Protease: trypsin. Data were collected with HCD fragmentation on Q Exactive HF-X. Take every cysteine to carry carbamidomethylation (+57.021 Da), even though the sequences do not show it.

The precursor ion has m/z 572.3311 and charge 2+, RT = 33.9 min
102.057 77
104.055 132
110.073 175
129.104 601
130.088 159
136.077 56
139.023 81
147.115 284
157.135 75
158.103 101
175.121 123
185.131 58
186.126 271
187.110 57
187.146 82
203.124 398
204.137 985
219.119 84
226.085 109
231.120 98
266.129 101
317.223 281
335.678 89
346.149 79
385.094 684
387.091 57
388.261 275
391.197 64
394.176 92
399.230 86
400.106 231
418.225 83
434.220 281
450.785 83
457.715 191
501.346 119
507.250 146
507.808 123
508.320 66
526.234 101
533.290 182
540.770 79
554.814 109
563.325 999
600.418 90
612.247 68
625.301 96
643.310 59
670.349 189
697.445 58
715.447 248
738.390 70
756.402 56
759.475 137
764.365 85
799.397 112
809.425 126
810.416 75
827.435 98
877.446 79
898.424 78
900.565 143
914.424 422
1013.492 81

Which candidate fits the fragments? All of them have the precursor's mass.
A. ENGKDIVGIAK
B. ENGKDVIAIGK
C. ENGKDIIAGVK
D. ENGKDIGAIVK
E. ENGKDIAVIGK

Option B, ENGKDVIAIGK.

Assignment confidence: 99%
Peak assignments: {"a1": 102.057, "y1-H2O": 129.104, "y1-NH3": 130.088, "y1": 147.115, "int. IA-CO": 157.135, "int. IA": 185.131, "y2-H2O": 186.126, "y2-NH3": 187.110, "y2": 204.137, "b2-H2O": 226.085, "y3": 317.223, "y4": 388.261, "int. DVIA": 399.230, "y9²⁺": 450.785, "y5": 501.346, "y10²⁺": 507.808, "b5-H2O": 526.234, "prec-H2O²⁺": 563.325, "y6": 600.418, "b6-H2O": 625.301, "b6": 643.310, "y7": 715.447, "b7-H2O": 738.390, "b7": 756.402, "b8-H2O": 809.425, "b8-NH3": 810.416, "b8": 827.435, "y9": 900.565}